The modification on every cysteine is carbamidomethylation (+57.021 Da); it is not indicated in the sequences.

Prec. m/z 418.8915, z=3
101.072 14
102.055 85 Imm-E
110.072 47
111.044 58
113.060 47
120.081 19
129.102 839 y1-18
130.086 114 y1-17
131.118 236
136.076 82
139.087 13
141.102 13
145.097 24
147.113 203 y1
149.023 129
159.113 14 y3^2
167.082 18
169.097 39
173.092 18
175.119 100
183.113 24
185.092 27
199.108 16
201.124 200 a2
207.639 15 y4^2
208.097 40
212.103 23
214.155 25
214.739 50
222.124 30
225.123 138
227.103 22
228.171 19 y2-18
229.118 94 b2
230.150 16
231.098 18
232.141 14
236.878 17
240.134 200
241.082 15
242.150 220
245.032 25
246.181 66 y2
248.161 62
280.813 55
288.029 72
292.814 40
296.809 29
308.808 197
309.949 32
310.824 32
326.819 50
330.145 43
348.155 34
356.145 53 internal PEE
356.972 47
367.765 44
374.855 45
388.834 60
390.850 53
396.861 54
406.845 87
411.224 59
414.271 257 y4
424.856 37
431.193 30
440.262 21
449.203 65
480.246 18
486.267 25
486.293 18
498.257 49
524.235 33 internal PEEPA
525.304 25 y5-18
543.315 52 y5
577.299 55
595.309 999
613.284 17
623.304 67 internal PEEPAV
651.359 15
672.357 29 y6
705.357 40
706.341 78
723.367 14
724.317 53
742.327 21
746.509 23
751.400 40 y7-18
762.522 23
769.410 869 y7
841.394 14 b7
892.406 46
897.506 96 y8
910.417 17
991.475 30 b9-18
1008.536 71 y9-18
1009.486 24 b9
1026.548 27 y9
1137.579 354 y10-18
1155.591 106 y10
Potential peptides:
1. VEEKPEEPAVK - 0.99
Modified residues: none
Molecular formula: C55H91N13O20
Precursor mass error: +1.9 ppm
Neutral mass: 1253.653 Da

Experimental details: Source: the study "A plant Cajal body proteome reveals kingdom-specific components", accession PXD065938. In terms of species, the sample is from Nicotiana benthamiana. The sample: material: leaf; extract: streptavidin-enriched biotinylated proteins; treatment: biotin labelling; method: Q Exactive HF, top7; pooled peak list. The peptides come from proteins digested with trypsin. Multiply charged fragments may be listed at their singly charged m/z, since the data were charge-deconvoluted.